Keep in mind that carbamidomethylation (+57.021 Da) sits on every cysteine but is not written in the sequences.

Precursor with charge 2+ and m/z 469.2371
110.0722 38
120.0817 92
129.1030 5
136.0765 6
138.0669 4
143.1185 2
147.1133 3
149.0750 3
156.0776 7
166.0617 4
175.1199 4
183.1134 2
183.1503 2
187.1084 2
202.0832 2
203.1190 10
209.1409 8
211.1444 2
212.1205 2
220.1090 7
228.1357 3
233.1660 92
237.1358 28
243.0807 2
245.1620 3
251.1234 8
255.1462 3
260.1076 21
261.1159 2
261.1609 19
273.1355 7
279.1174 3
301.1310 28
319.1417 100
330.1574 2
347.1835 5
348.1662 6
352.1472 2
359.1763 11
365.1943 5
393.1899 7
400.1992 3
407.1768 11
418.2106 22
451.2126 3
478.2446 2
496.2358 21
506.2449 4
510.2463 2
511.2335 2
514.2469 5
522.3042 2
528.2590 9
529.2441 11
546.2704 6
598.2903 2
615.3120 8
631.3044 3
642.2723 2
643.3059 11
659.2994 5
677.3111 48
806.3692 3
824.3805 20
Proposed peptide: IFMQVHY [secure]
Modified residues: none; Molecular formula: C45H64N10O10S; Calculated mass: 936.4528 Da; Protein match: Aminopeptidase O (AOPEP, Q8N6M6); Location: 580-586; Organism: Homo sapiens; Precursor neutral mass: 936.460 Da; Residues whose order the peaks leave open: H6-Y7
Peak annotations:
319.14	y2
233.17	a2
120.08	F immonium
677.31	y5
110.07	H immonium
301.13	y2-H2O
237.14	internal VH
418.21	y3
496.24	internal MQVH
260.11	internal MQ
824.38	y6
261.16	b2
359.18	internal MQV
529.24	y4-NH3
407.18	internal FMQ
528.26	y4-H2O
209.14	internal VH-CO
251.12	internal FM-CO
136.08	Y immonium
546.27	y4
365.19	internal QVH
506.24	internal FMQV
279.12	internal FM
228.14	internal QV
400.20	y3-H2O

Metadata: Organism of origin: Homo sapiens. Fragment ions were generated by HCD.